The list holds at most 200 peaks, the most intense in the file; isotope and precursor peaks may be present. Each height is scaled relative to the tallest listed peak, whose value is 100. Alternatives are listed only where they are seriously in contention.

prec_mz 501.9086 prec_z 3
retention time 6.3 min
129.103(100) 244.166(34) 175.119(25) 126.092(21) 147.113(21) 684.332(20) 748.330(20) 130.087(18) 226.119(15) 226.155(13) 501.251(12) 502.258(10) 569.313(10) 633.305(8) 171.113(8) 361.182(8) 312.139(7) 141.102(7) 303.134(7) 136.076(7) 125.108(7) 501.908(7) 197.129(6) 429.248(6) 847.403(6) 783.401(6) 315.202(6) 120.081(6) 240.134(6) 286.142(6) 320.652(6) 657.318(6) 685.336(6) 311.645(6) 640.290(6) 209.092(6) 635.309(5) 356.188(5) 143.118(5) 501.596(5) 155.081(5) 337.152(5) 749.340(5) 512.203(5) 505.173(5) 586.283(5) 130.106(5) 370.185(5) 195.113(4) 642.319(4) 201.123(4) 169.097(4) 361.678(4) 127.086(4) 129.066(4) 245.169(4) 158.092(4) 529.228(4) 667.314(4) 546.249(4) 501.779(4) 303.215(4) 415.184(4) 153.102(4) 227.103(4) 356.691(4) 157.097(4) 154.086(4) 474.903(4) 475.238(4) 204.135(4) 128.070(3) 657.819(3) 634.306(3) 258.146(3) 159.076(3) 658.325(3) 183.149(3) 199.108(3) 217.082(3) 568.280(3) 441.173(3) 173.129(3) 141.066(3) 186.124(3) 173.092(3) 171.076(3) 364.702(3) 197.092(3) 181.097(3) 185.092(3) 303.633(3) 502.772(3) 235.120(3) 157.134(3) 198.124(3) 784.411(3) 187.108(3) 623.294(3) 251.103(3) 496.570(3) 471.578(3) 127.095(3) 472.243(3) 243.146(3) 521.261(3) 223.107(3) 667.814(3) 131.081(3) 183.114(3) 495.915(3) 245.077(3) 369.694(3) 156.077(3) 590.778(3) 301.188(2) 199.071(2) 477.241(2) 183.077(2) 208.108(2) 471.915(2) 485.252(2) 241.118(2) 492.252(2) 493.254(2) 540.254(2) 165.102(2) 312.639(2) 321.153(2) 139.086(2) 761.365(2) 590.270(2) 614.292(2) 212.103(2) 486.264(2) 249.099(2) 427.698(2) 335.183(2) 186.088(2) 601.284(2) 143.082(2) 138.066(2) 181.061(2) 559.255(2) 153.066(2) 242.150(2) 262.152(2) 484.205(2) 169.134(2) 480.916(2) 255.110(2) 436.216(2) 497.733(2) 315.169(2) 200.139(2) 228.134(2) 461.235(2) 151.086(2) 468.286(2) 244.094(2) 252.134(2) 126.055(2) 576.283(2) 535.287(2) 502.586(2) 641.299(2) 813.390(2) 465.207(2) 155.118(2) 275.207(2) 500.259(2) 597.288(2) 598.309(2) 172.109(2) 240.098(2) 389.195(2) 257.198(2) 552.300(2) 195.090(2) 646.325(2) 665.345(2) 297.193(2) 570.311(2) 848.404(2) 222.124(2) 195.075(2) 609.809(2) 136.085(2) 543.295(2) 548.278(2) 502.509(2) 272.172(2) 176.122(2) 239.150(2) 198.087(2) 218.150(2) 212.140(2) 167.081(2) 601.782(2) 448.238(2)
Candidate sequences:
1. [+42.0106]-KDENKVDGM[+15.9949]NAPK, probability 90%
Elemental formula: C61H102N18O24S
Monoisotopic mass: 1502.7035 Da
Precursor mass error: +0.3 ppm
Share of listed intensity explained: 42%
Bond coverage: 12 of 12
Protein: Eukaryotic translation initiation factor 4B (EIF4B, P23588)
Protein positions: 525-537
Protein's organism: Homo sapiens
Order not shown by the fragments: none
Fragment assignments: y(1) +K 147.113; y(2) +P 244.166; y(3) +A 315.202; y(4) +N 429.248; y(5) +M[+15.9949] 576.283; y(6) +G 633.305; y(7) +D 748.330; y(8) +V 847.403; y(12)++ 667.314; b(1) +[+42.0106]-K 171.113; b(2) +D 286.142; b(3) +E 415.184; b(4) +N 529.228; b(5) +K 657.318; b(7)++ +VD 436.216; y(1)-H2O 129.103; y(1)-NH3 130.087; y(2)-H2O 226.155; y(3)-H2O 297.193; y(5)-NH3 559.255; y(7)-CH4SO 684.332; y(8)-CH4SO 783.401; y(11)-NH3++ 601.284; y(12)-CH4SO++ 635.309; b(4)-NH3 512.203; b(5)-NH3 640.290; b(5)-NH3++ 320.652; b(6)-H2O++ 369.694; b(6)-NH3++ 370.185; b(7)-NH3++ 427.698; a(1) 143.118; a(2) 258.146; precursor-H2O+++ 495.915; precursor+++ 501.908; y(1)-H2O 13C 130.106; y(2) 13C 245.169; b(5)-NH3++ 13C 321.153; y(11)-NH3++ 13C 601.782; y(6) 13C 634.306; b(5)-NH3 13C 641.299; b(5) 13C 658.325; y(12)++ 13C 667.814; y(7)-CH4SO 13C 685.336; y(8)-CH4SO 13C 784.411; y(8) 13C 848.404

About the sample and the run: Organism(s): Homo sapiens. Recorded for this sample: strain: Panc-1; material: pancreatic ductal adenocarcinoma cells; treatment: pull-down with bait Flag-PAI-1; extract: anti-Flag immunoprecipitate. Proteins were subjected to digestion with trypsin. Acquisition: HCD on Q Exactive Plus.